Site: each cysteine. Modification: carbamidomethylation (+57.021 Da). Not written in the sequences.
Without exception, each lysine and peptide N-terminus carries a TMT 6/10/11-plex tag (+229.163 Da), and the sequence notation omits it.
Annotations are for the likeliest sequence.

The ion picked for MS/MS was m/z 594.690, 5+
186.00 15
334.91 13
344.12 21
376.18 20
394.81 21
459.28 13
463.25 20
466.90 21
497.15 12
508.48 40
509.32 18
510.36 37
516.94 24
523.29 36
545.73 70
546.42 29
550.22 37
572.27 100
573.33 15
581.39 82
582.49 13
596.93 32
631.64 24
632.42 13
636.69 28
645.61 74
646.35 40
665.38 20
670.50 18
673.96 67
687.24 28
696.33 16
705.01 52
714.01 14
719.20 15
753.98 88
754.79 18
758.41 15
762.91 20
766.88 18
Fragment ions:
  376.18 y1 +K
  463.25 y2 +S
  550.22 y3 +S
  687.24 y4 +H
  344.12 y4++
  758.41 y5 +A
  466.90 y7++ +SS
  510.36 y8++ +S
  545.73 y9++ +A
  581.39 y10++ +A
  673.96 y12++ +GQ
  766.88 y14++ +SV
  508.48 b6++
  572.27 b7++ +Q
  719.20 b9++ +FF
  762.91 b10++ +S
  394.81 b5-H3PO4++
  459.28 b6-H3PO4++
  523.29 b7-H3PO4++
  596.93 b8-H3PO4++
  670.50 b9-H3PO4++
  714.01 b10-H3PO4++
  645.61 y11++ or b8++
Potential peptides:
  RFS[Phospho]ADEQFFSVGQAASSSAHSSK - 0.99
Mods: phosphorylation on S3; Elemental formula: C120[13C]8H196N33[15N]2O44P; Monoisotopic mass: 2968.4122 Da; Matched intensity: 65%; Protein match: Phosphorylase b kinase regulatory subunit alpha, liver isoform (PHKA2, P46019); Measured neutral mass: 2968.414 Da; Stretches of unproven order: R1-E6, G12-Q13

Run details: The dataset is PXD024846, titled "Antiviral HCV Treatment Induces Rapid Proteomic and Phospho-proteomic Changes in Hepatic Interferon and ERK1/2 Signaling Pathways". Taxon: Homo sapiens. Conditions of this sample: material: liver biopsy; clinical group: chronic hepatitis C virus infection; treatment: before and after direct-acting antiviral therapy mixed in TMT plex. Data were collected on Orbitrap Fusion. Fragment masses are of low resolution, good to about 0.5 m/z.